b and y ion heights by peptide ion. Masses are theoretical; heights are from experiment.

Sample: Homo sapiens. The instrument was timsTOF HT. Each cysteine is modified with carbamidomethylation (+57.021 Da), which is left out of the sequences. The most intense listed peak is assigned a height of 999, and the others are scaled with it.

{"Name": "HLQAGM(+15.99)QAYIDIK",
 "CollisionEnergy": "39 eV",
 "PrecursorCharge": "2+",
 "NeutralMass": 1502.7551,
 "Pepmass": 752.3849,
 "peak_list": [[251.150, 999, "b2"], [260.197, 892, "y2"], [375.224, 880, "y3"], [379.209, 404, "b3"], [450.246, 678, "b4"], [651.371, 369, "y5"], [654.303, 690, "b6"], [722.408, 452, "y6"], [850.467, 571, "y7"], [853.398, 963, "b8"], [1016.462, 868, "b9"], [1054.524, 595, "y9"], [1125.561, 488, "y10"], [1244.573, 380, "b11"], [1253.620, 500, "y11"]]}

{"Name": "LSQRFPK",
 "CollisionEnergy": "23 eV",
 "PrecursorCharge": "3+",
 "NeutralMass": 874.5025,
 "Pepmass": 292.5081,
 "peak_list": [[244.166, 456, "y2"], [338.200, 375, "y5++"], [381.716, 699, "y6++"], [391.234, 543, "y3"], [485.283, 410, "b4"], [547.335, 999, "y4"], [675.394, 485, "y5"]]}

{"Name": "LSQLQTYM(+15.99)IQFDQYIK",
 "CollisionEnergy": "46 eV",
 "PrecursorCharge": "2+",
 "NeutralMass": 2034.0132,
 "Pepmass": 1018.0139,
 "peak_list": [[260.197, 311, "y2"], [329.182, 696, "b3"], [423.260, 184, "y3"], [442.266, 411, "b4"], [551.319, 161, "y4"], [570.325, 999, "b5"], [666.346, 223, "y5"], [671.372, 192, "b6"], [813.414, 503, "y6"], [834.436, 338, "b7"], [941.473, 573, "y7"], [981.471, 500, "b8"], [1054.557, 465, "y8"], [1094.555, 311, "b9"], [1201.592, 296, "y9"], [1222.614, 438, "b10"], [1364.656, 223, "y10"], [1369.682, 357, "b11"], [1465.703, 507, "y11"], [1593.762, 135, "y12"]]}